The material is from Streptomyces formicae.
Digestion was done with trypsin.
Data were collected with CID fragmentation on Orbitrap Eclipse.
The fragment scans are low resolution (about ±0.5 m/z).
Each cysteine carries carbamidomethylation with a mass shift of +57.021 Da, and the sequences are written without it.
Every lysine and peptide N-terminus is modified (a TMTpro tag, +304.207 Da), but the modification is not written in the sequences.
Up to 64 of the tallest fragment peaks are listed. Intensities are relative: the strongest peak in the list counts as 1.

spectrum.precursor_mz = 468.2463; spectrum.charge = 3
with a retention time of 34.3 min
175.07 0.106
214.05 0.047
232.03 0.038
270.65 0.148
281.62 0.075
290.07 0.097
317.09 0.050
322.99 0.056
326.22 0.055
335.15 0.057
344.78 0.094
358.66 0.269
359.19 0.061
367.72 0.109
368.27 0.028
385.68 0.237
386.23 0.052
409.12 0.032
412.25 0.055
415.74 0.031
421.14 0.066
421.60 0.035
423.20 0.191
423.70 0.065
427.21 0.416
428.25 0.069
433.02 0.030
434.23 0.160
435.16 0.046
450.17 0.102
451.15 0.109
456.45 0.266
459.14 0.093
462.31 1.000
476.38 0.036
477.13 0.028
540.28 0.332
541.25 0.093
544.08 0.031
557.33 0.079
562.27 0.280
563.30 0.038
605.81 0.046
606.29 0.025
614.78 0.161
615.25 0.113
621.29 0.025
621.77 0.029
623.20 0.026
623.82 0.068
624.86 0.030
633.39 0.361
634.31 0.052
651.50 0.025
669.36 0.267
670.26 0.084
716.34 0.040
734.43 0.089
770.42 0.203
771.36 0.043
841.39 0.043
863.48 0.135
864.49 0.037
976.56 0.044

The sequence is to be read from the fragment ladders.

Charge 3+ and m/z 468.2463 put the neutral mass of the precursor at 1401.717 Da.

We read the y series from the C-terminus, starting from water plus a proton (19.018):
y1 175.07: +156.05 = R
y2 290.07: +115.00 = D
y3 427.21: +137.14 = H
y4 540.28: +113.07 = L/I
y5 669.36: +129.08 = E
y6 770.42: +101.06 = T
y7 841.39: +70.97 = A
Delta mass, final y ion to intact peptide (MH+): 561.33 = a mass that would fit A + W, or C(+57.02) + P, or E + Q, or R + T, after taking off the terminal +304.21

b series from the N-terminal end, starting value H+ (1.007):
b1 434.23: +433.22 = E with the terminal +304.21
b2 562.27: +128.04 = Q
b3 633.39: +71.12 = A
b4 734.43: +101.04 = T
b5 863.48: +129.05 = E
b6 976.56: +113.08 = L/I
End of the b ladder to MH+ - H2O: 408.15 = an unresolved gap

The matched sequence, EQATELHDR, has a theoretical mass of 1401.717 Da. The masses do not tell L from I, so that choice is not read from the ladders.

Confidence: 99%
Identified fragments: 175.07 y1, 270.65 y4++, 290.07 y2, 335.15 y5++, 358.66 b4-H2O++, 367.72 b4++, 385.68 y6++, 421.14 y7++, 423.20 b5-H2O++, 427.21 y3, 428.25 y3 iso1, 434.23 b1, 435.16 b1 iso1, 462.31 p-H2O+++, 540.28 y4, 541.25 y4 iso1, 557.33 b7++, 562.27 b2, 563.30 b2 iso1, 614.78 b8++, 633.39 b3, 634.31 b3 iso1, 669.36 y5, 670.26 y5 iso1, 734.43 b4, 770.42 y6, 771.36 y6 iso1, 841.39 y7, 863.48 b5, 864.49 b5 iso1, 976.56 b6